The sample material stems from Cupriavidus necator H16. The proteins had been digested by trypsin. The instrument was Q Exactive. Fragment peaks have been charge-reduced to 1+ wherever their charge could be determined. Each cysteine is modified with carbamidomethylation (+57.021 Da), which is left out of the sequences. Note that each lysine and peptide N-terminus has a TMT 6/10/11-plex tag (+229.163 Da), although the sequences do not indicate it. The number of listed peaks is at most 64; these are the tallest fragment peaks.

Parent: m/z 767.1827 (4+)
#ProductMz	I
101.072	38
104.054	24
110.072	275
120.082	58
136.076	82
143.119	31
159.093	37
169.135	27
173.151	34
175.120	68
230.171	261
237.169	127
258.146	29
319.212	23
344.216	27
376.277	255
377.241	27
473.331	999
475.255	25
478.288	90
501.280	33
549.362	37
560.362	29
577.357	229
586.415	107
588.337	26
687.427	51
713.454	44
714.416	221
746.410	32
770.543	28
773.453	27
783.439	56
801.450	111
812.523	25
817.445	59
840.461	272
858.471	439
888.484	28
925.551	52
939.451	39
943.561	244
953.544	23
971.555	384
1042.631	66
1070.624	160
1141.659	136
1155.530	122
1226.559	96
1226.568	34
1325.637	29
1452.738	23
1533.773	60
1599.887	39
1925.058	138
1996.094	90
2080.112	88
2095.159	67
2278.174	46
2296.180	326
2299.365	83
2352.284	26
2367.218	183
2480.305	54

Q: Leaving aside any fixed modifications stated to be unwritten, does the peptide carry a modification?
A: None.

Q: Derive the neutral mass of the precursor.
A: The m/z less the proton mass (1.00728), all multiplied by 4, is 3064.702 Da.

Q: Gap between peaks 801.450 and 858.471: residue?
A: Subtraction gives 57.021, which matches the residue mass of glycine (G) (57.021).

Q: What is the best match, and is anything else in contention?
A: {"FTVHSGLVAPLDRENVDTDAIIPK": "99%"}

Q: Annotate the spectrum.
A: 473.331 y2; 858.471 b6; 971.555 b7; 2296.180 b19; 110.072 immonium H; 840.461 b6-H2O; 230.171 whole tag; 376.277 y1; 943.561 a7; 577.357 b3; 714.416 b4; 2367.218 b20; 1070.624 b8; 1925.058 y15; 1141.659 b9; 237.169 y2^2; 801.450 b5; 586.415 y3; 1996.094 y16; 478.288 b2; 2080.112 b17; 2095.159 y17; 1042.631 a8; 120.082 immonium F; 783.439 b5-H2O; 2480.305 b21; 2278.174 b19-H2O; 1599.887 y12; 549.362 a3; 258.146 int SGL; 770.543 y5; 773.453 a5; 377.241 b1; 953.544 b7-H2O

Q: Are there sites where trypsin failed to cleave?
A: The number of missed sites is 1: after R13.